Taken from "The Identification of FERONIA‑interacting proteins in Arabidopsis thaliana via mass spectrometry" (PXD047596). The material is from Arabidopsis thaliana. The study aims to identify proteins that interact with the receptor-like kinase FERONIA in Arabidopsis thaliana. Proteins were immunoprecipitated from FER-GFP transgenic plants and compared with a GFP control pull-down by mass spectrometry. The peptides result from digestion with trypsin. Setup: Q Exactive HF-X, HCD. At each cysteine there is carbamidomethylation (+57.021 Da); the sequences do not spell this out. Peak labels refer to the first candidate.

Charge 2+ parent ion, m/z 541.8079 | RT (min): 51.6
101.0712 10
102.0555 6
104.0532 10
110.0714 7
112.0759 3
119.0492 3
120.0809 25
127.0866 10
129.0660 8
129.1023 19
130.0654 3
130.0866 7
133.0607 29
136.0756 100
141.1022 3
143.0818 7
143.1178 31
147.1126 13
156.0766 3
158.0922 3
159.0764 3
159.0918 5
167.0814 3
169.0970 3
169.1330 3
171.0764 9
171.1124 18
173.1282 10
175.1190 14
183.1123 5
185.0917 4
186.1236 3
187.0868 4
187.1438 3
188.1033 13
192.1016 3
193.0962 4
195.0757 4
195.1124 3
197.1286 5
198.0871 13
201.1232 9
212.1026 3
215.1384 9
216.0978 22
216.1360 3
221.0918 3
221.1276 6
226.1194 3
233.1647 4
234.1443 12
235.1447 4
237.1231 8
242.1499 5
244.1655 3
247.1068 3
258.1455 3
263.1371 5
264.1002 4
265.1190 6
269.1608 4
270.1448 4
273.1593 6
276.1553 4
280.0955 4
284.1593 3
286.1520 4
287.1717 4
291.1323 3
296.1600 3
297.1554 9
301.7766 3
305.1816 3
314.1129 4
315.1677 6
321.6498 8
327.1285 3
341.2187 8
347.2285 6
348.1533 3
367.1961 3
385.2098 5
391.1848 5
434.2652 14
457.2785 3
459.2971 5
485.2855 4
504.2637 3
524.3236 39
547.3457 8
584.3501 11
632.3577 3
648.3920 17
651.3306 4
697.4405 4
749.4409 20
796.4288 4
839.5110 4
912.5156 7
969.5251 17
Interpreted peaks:
136.08  immonium Y
143.12  a2
749.44  y7
129.10  y1-H2O
171.11  b2
648.39  y6
969.53  y9
434.27  y4
147.11  y1
234.14  y2
547.35  y5
130.09  y1-NH3
347.23  y3
216.14  y2-H2O
Sequences that fit:
1) LGYTTLSLSK [99%]
Monoisotopic mass: 1081.6019 Da | Precursor error: -0.6 ppm | Share of listed intensity explained: 35% | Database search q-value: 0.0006 | Neutral mass: 1081.601 Da | Residues the ladder does not order: none